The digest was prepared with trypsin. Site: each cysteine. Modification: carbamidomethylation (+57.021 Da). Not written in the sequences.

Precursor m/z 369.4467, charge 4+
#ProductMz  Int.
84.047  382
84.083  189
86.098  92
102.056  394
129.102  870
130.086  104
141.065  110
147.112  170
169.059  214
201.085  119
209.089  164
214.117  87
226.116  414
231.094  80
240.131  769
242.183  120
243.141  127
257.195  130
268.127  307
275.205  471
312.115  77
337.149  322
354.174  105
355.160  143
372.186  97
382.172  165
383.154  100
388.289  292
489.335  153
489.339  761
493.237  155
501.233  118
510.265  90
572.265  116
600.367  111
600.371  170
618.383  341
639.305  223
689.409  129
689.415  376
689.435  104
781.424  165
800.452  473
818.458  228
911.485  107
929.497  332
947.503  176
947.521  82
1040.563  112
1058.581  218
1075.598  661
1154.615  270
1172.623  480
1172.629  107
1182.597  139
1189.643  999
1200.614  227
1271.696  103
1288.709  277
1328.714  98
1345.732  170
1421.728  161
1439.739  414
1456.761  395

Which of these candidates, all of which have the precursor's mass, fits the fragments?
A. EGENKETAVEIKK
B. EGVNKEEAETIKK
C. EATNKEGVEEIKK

Candidate B, EGVNKEEAETIKK.

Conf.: near certain, 99%
What each peak is:
ion	m/z
y10	1189.643
y1-H2O	129.102
y4	489.339
y9	1075.598
y10-NH3	1172.623
y7-H2O	800.452
y2	275.205
a1	102.056
y6	689.415
y5	618.383
y8-H2O	929.497
b3-H2O	268.127
y3	388.289
y11	1288.709
y7	818.458
b6-H2O	639.305
y9-NH3	1058.581
b2-H2O	169.059
y8	947.503
y5-H2O	600.371
y12	1345.732
y1	147.112
b4-H2O	382.172
y2-H2O	257.195
internal IK	242.183
internal EA	201.085
internal NKEE	501.233
internal NKE-H2O	354.174
y1-NH3	130.086
y11-NH3	1271.696
b4-NH3	383.154
y12-NH3	1328.714
internal NKE	372.186
L/I immonium	86.098
b5-H2O	510.265
internal VN	214.117